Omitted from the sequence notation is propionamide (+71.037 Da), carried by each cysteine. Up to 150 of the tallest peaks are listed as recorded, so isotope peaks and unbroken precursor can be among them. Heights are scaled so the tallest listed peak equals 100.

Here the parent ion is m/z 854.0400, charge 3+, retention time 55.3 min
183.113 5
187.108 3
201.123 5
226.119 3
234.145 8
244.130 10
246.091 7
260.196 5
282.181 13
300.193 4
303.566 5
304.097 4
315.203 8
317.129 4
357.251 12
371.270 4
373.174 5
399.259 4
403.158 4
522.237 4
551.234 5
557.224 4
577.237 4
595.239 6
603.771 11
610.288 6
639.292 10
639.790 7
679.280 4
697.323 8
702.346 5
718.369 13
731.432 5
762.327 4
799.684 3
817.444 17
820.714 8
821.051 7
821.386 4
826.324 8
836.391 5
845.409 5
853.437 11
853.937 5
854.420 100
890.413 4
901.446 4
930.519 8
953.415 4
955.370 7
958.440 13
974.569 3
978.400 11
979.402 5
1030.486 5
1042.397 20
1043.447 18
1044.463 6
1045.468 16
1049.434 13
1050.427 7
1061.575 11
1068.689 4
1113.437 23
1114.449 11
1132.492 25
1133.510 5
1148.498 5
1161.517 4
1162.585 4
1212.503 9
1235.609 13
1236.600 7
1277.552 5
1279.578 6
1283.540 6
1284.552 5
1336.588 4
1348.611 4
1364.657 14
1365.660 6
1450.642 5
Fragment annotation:
m/z 1113.437: y10
m/z 1042.397: y9
m/z 1049.434: y10-CH4SO
m/z 282.181: b3-H2O
m/z 978.400: y9-CH4SO
m/z 1114.449: y10 isotope
m/z 1212.503: y11
m/z 234.145: y2
m/z 826.324: y7
m/z 955.370: y8
m/z 1283.540: y12
m/z 702.346: b6
m/z 551.234: y5
m/z 201.123: b2
m/z 183.113: b2-H2O
m/z 979.402: y9-CH4SO isotope
m/z 1284.552: y12 isotope
m/z 762.327: y7-CH4SO
m/z 1348.611: b12
m/z 557.224: y10++
m/z 300.193: b3
m/z 399.259: b4
m/z 679.280: y6
Proposed peptide: VTVVCEPEDYAAVASEM(ox)QDSDSK - 0.99
Molecular formula: C105H166N26O44S2
Monoisotopic mass: 2559.0993 Da
Error: -0.4 ppm
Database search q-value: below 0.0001
Organism: Bos taurus
Order not shown by the fragments: V1-T2, C5-E6, P7-A11, D19-D21, S22-K23
Further peaks fit a co-eluting peptide: GSLGGGFSSGGFSGGSFSR, charge 2, m/z 854.38; its peaks: y7 697.323, y10 958.440, y11 1045.468, y13 1279.578, y14 1336.588, y16 1450.642

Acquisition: The specimen is from Bos taurus. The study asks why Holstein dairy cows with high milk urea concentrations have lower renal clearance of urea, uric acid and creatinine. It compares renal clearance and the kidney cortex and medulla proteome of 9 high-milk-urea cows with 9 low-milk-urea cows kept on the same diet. The sample: strain: German Holstein; material: kidney cortex and medulla; medium: total mixed ration, 15% crude protein. Protein digestion was performed with trypsin. Recorded on Q Exactive HF.